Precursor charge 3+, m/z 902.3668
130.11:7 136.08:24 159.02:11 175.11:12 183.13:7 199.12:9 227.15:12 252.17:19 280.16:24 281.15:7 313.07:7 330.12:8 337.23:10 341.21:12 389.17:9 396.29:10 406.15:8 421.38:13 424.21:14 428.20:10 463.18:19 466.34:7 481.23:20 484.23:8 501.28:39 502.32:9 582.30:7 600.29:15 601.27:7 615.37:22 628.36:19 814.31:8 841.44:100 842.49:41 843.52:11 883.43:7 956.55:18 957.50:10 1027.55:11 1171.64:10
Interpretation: [Acetyl]-AS[Phospho]PGSGFWSFGSEDGSADPENPGTAR
P(correct): 95%
Modified residues: acetylation on the N-terminus and phosphorylation on S2
Theoretical neutral mass: 2704.0715 Da
Explained intensity: 67%
Bonds covered: 7 of 25
From protein: Glutamate decarboxylase 2 (Gad2, P48320)
Location: 2-27
Organism: Mus musculus
Precursor neutral mass: 2704.079 Da
Stretches of unproven order: A1-D14, G15-S16, P19-E20, P22-A25
Peak identities: 159.02 -> imm. W; 175.11 -> y1; 183.13 -> b2-H3PO4; 280.16 -> b3-H3PO4; 330.12 -> y3-NH3; 337.23 -> b4-H3PO4; 421.38 -> y8 2+; 424.21 -> b5-H3PO4; 481.23 -> b6-H3PO4; 484.23 -> y5-NH3; 501.28 -> y5; 502.32 -> y5 M+1; 615.37 -> y6; 628.36 -> b7-H3PO4; 814.31 -> b8-H3PO4; 841.44 -> y8; 842.49 -> y8 M+1; 956.55 -> y9; 957.50 -> y9 M+1; 1027.55 -> y10; 1171.64 -> y12

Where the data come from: Taxon: Mus musculus. Instrument of acquisition: Orbitrap Fusion Lumos. Fragment masses are of low resolution, good to about 0.5 m/z.